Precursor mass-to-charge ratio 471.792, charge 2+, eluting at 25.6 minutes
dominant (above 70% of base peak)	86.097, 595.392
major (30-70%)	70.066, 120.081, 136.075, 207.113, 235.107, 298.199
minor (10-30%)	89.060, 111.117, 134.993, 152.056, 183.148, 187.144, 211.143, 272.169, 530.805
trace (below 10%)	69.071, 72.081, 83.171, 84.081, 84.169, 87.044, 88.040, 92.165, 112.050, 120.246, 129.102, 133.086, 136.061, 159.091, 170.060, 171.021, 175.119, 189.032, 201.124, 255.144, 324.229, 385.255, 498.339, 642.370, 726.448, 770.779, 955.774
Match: YALPIIPR - firm
Elemental formula: C46H75N11O10; Calculated mass: 941.5698 Da; Source protein: NADP-dependent malic enzyme (CCNA_02704, A0A0H3CCV7); Species: Caulobacter vibrioides; Observed mass: 941.569 Da; Order not fixed by the main ion series: Y1-A2
Peak identities:
70.066 immonium P
86.097 immonium L/I
136.075 immonium Y
175.119 y1
183.148 internal LP-CO
207.113 a2
211.143 internal LP
235.107 b2
255.144 y2-NH3
272.169 y2
298.199 y5^2+
324.229 internal LPI
385.255 y3
498.339 y4
595.392 y5

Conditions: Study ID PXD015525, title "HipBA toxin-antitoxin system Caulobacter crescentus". Organism of origin: Caulobacter vibrioides NA1000. Conditions of this sample: strain: NA1000; material: cells; genotype: wild type; time: exponential phase; medium: PYE; extract: SCX fraction, IMAC phosphopeptide enrichment. The peptides result from digestion with trypsin. Peptides were fragmented with HCD and the spectra were recorded on Q Exactive.